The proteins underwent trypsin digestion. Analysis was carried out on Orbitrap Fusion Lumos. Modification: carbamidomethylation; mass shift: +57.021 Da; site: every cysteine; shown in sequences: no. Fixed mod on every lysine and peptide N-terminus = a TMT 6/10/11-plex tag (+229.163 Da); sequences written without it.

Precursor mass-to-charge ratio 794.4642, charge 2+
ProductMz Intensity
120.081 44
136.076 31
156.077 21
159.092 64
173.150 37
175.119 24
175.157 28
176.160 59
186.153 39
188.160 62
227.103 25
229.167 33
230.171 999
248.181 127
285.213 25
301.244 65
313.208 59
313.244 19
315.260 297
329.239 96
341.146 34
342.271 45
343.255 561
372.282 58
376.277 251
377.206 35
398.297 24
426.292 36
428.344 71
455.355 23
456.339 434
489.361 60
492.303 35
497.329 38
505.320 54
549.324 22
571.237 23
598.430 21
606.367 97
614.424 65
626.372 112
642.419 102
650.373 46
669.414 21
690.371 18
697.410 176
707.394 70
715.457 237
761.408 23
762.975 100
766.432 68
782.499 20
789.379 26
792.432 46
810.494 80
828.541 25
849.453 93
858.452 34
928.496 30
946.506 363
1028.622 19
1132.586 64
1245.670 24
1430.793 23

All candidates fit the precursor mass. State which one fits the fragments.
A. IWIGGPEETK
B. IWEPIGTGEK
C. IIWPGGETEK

Candidate C: IIWPGGETEK. In terms of matched b and y ions, the counts are 6 for A, 4 for B and 11 for C.

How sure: high, 99%
Assigned peaks: y(1) = 376.28 | y(2) = 505.32 | y(3) = 606.37 | y(5) = 792.43 | y(6) = 849.45 | y(7) = 946.51 | y(8) = 1132.59 | y(9) = 1245.67 | b(1) = 343.26 | b(2) = 456.34 | b(3) = 642.42 | y(7)-18 = 928.50 | a(1) = 315.26 | a(2) = 428.34 | a(3) = 614.42 | PGGE internal = 341.15 | PGGETE internal = 571.24 | Imm-W = 159.09 | cleaved tag = 230.17